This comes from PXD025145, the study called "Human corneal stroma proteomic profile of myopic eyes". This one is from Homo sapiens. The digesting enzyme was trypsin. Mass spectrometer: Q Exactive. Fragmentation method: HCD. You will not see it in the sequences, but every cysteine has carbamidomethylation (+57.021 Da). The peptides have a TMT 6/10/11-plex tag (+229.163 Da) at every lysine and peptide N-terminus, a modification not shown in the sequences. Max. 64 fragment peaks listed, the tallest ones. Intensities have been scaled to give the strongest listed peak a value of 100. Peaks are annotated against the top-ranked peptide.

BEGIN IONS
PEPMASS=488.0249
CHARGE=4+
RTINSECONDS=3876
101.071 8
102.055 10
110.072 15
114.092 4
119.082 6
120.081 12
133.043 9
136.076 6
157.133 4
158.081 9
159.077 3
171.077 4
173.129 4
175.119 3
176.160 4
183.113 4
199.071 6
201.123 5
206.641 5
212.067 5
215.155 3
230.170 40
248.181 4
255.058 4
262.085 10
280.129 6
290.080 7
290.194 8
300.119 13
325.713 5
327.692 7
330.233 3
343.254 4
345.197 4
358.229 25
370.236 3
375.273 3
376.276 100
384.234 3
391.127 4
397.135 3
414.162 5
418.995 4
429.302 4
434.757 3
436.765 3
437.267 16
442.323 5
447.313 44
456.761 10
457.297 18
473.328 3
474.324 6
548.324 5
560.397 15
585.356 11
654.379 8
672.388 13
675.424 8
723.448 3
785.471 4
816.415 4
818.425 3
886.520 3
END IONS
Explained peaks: 376.276 y1+, 560.397 y3+, 675.424 y4+, 358.229 b1+, 457.297 b2+, 585.356 b3+, 672.388 b4+, 785.471 b5+, 886.520 b6+, 654.379 b4-H2O+, 330.233 a1+, 429.302 a2+, 391.127 int. TCE, 101.071 immonium Q, 102.055 immonium E, 133.043 immonium C(cam), 230.170 intact tag
Proposed sequence: QVQSLTCEVDALK
Confidence: 90%
Next best: QVQSLTCEVDLAK - 5%
Chemical formula: C78[13C]8H147N19[15N]2O27S
Error: -0.0 ppm
Backbone bonds with an ion: 9 of 12
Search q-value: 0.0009
From protein: Vimentin (VIM, P08670)